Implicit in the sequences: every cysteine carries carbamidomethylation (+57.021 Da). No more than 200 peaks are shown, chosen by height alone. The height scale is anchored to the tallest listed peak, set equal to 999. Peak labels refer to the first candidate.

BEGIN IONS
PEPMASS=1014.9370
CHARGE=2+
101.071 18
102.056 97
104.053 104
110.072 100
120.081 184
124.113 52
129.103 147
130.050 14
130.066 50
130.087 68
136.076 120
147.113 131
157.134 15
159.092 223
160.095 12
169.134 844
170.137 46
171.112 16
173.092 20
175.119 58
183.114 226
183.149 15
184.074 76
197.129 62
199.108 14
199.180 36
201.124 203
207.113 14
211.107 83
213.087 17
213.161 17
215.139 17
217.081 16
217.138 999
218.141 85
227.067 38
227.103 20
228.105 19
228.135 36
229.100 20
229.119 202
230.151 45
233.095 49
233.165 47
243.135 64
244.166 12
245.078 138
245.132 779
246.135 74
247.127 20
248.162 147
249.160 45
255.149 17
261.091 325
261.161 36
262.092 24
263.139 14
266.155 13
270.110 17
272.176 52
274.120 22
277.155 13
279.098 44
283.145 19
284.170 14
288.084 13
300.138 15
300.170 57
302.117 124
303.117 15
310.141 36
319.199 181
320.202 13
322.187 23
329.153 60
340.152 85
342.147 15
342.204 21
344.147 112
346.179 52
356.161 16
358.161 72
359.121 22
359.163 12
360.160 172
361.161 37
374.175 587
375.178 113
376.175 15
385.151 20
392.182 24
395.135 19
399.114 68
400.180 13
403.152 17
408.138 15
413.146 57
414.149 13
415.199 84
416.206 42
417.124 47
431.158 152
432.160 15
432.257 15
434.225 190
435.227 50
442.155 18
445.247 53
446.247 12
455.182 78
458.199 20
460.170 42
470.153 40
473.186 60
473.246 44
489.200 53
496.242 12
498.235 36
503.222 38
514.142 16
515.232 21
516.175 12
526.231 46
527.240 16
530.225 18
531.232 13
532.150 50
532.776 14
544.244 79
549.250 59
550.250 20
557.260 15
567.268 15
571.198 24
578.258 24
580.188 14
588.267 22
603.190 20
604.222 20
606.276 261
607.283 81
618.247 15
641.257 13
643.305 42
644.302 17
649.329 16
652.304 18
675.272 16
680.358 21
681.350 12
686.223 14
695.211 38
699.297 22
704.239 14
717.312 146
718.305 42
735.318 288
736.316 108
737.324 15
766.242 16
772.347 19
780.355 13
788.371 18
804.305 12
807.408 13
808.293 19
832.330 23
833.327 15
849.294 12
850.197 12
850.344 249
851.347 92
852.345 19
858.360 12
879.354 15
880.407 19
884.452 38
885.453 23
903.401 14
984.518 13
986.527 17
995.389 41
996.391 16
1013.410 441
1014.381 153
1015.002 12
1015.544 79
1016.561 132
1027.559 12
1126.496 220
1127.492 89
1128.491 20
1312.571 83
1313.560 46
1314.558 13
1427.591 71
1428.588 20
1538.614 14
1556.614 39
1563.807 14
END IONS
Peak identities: y(1) 147.113, y(2) 248.162, y(3) 319.199, y(4) 434.225, y(5) 549.250, y(6) 606.276, y(7) 735.318, y(8) 850.344, y(10) 1126.496, y(11) 1312.571, y(12) 1427.591, b(2) 245.132, b(3) 374.175, b(4) 473.246, b(6) 717.312, b(7) 903.401, y(1)-H2O 129.103, y(1)-NH3 130.087, y(2)-H2O 230.151, y(6)-H2O 588.267, y(8)-H2O 832.330, y(9)-H2O 995.389, y(13)-H2O 1538.614, b(3)-H2O 356.161, b(6)-H2O 699.297, a(2) 217.138, a(3) 346.179, a(4) 445.247, internal-AT 173.092, internal-EV-CO 201.124, internal-EV-H2O 211.107, internal-ED-CO 217.081, internal-ED-H2O 227.067, internal-EV 229.119, internal-ME-CO 233.095, internal-ED 245.078, internal-LY-CO 249.160, internal-ME 261.091, internal-WL-CO 272.176, internal-LY 277.155, internal-YD 279.098, internal-GDD 288.084, internal-WL 300.170, internal-EVE-H2O 340.152, internal-MEV-H2O 342.147, internal-VED 344.147, internal-EVE 358.161, internal-GDDA 359.121, internal-MEV 360.160, internal-LYD 392.182, internal-YDE 408.138, internal-EDW-H2O 413.146, internal-DWL 415.199, internal-DEGD 417.124, internal-EDW 431.158, internal-EVED 473.186, internal-MEVE 489.200, internal-VEDW 530.225, internal-EDWL 544.244, internal-DWLY 578.258, immonium E 102.056, immonium M 104.053, immonium Y 136.076, immonium W 159.092, immonium W M+1 160.095, a(2) M+1 218.141, b(2) M+1 246.135, internal-ME M+1 262.092, y(3) M+1 320.202, internal-EVE M+1 359.163, internal-MEV M+1 361.161, b(3) M+1 375.178, internal-EDW-H2O M+1 414.149, internal-DWL M+1 416.206, internal-EDW M+1 432.160, y(4) M+1 435.227, a(4) M+1 446.247, y(5) M+1 550.250, y(6) M+1 607.283, y(7) M+1 736.316, y(7) M+2 737.324, y(8)-H2O M+1 833.327, y(8) M+1 851.347, y(8) M+2 852.345, y(9)-H2O M+1 996.391, y(10) M+1 1127.492, y(10) M+2 1128.491, y(12) M+1 1428.588
Plausible peptides:
* LMEVEDWLYDEGDDATK (prob. 99%)
Modified residues: none
Chemical formula: C88H129N19O34S
Theoretical neutral mass: 2027.8670 Da
Error: -3.7 ppm
Matched intensity: 65%
Bond coverage: 14 of 16
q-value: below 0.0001
Order taken from the database: L1-M2, L8-Y9

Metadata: The sample is from Neurospora crassa. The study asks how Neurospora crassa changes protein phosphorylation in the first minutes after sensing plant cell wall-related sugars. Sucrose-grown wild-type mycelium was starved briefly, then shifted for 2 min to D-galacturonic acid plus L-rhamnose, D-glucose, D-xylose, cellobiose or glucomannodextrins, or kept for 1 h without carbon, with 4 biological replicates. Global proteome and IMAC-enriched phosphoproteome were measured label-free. Recorded for this sample: strain: FGSC 2489; genotype: wild type; medium: Vogel's salts, pre-grown on 2% sucrose; treatment: D-xylose; dose: 2 mM; time: 2 minute. Proteolysis was carried out with trypsin. The mass spectrometer was Q Exactive.